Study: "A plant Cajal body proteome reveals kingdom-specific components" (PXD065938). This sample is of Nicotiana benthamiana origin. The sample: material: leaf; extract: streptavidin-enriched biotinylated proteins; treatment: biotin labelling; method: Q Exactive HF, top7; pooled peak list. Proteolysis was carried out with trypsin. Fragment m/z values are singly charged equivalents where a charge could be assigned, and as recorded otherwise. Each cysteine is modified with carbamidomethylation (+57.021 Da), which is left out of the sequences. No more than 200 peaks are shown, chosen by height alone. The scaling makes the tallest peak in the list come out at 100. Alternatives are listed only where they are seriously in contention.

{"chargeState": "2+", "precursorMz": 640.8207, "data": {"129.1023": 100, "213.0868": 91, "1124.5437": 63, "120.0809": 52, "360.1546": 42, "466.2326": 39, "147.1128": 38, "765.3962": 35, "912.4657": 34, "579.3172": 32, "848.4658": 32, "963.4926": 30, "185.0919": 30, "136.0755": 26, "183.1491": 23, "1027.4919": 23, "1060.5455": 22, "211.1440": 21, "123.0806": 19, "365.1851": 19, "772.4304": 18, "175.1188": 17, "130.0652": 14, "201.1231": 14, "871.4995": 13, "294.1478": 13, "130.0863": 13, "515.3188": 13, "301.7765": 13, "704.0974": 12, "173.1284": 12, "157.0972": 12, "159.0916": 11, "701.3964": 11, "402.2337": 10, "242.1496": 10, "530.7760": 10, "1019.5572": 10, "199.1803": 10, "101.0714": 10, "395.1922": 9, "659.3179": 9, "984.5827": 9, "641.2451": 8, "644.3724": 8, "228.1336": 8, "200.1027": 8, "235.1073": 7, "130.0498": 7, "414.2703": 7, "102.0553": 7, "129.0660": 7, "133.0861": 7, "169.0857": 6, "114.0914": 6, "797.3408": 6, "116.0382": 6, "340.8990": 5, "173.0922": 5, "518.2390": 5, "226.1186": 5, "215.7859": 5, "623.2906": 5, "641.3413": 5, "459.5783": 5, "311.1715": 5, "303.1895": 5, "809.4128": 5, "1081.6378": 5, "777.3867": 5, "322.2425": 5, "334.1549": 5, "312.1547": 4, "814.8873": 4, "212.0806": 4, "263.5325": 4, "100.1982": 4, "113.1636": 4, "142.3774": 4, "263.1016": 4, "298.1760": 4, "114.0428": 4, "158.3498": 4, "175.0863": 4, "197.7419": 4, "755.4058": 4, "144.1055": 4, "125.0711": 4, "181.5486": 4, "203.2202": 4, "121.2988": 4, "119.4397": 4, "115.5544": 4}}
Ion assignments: imm(F) 120.0809, a2 129.1023, y1-NH3 130.0863, y1 147.1128, b2 157.0972, imm(W) 159.0916, y2 294.1478, int(VPD) 312.1547, int(PDF) 360.1546, y3 365.1851, y4-CH4SO 402.2337, y4 466.2326, y5-CH4SO 515.3188, y5 579.3172, int(PDFWL) 659.3179, y6-CH4SO 701.3964, y6 765.3962, y7-CH4SO 848.4658, y7 912.4657, y8-CH4SO 963.4926, y8 1027.4919, y9-CH4SO 1060.5455, y9 1124.5437
Peptide: GVPDFWLTAM[+15.9949]K
How sure: 0.50
Other contenders: GVPDFWITAM[+15.9949]K (confidence 0.50)
Measured neutral mass: 1279.627 Da